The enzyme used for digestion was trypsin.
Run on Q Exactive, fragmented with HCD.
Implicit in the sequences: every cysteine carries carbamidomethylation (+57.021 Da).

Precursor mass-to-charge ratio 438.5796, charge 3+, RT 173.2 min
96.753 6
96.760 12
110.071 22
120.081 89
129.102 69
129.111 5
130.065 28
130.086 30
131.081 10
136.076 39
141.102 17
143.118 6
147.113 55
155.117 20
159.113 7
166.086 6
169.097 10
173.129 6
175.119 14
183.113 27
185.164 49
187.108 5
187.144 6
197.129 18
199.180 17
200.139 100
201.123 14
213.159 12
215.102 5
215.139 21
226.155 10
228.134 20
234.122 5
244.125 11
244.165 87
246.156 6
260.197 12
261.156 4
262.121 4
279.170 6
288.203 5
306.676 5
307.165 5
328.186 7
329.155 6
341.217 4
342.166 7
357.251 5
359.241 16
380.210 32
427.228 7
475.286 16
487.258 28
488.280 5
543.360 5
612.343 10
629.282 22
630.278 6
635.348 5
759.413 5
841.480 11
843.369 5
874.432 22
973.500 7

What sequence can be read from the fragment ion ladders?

Precursor: m/z 438.5796; charge: 3+; neutral mass: 1312.717 Da.

The y-ion series, read from the C-terminus, with a start of 19.018 (water plus a proton):
y1 147.113: +128.095 = K
y2 260.197: +113.084 = L/I
y4 475.286: +215.089 = a gap that could be N + T, or Q + S
y5 612.343: +137.057 = H
y6 759.413: +147.070 = F
y7 874.432: +115.019 = D
y8 973.500: +99.068 = V
Subtracting the last y ion from MH+: 340.22 = residues not identified by this step

b ladder from the N-terminus, baseline proton = 1.007:
b2 228.134: +227.127 = a gap that could be A + R, or L/I + N, or Q + V
b3 341.217: +113.083 = L/I

Putting the steps together: [227.127]LVDFH[215.089]LK. This is not a full sequence. L is written for L/I.

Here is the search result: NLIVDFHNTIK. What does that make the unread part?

NL weighs 227.127, for the gap of 227.127.
NT weighs 215.091, for the gap of 215.089.
The peptide's calculated mass is 1312.714 Da.

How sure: 99%
Annotated peaks: y1 at 147.113, y2 at 260.197, y4 at 475.286, y5 at 612.343, y5++ at 306.676, y6 at 759.413, y6++ at 380.210, y7 at 874.432, y8 at 973.500, y8++ at 487.258, b2 at 228.134, b3 at 341.217, y1-H2O at 129.102, y1-NH3 at 130.086, a2 at 200.139, internal IV-CO at 185.164, internal VD-CO at 187.108, internal TI-CO at 187.144, internal TI-H2O at 197.129, internal IV at 213.159, internal VD at 215.102, internal TI at 215.139, internal IVD at 328.186, immonium H at 110.071, immonium F at 120.081